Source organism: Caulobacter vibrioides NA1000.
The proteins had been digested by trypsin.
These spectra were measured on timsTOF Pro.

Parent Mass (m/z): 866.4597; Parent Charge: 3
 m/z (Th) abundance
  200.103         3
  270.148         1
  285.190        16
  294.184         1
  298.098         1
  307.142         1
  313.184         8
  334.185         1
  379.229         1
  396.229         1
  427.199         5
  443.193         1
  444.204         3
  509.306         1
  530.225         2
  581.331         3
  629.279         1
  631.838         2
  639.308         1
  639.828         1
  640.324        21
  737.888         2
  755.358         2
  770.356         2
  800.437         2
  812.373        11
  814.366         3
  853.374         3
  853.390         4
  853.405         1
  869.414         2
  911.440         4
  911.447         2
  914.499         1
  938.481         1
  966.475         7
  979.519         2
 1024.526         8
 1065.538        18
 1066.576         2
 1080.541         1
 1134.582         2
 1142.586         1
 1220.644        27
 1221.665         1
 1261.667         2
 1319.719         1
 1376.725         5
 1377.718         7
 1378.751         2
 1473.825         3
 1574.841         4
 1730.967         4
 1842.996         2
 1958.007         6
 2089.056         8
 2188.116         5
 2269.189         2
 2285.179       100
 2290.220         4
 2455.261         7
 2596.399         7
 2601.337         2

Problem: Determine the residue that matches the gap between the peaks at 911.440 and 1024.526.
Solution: The interval measures 113.086 and matches leucine or isoleucine (L/I), residue mass 113.084.

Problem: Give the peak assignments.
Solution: [(200.103, "b3"), (285.190, "a4"), (298.098, "internal HC(cam)"), (307.142, "y2"), (313.184, "b4"), (334.185, "internal PVH"), (443.193, "internal PVMD"), (444.204, "y3"), (509.306, "b6"), (530.225, "internal PVMDS"), (581.331, "internal PVLVGD"), (639.828, "b13^2"), (640.324, "y5"), (737.888, "b15^2"), (755.358, "y6"), (812.373, "y7"), (911.440, "y8"), (979.519, "b20^2"), (1024.526, "y9"), (1134.582, "y21-17^2"), (1220.644, "y11"), (1319.719, "y12"), (1377.718, "b14"), (1842.996, "b19"), (1958.007, "b20"), (2089.056, "y19"), (2188.116, "y20"), (2285.179, "y21"), (2455.261, "y23")]

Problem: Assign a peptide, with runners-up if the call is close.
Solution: AAGLPVMDSVSHIVPVLVGDPVHC(cam)K
ID confidence: firm, 99%
Other candidates: n/a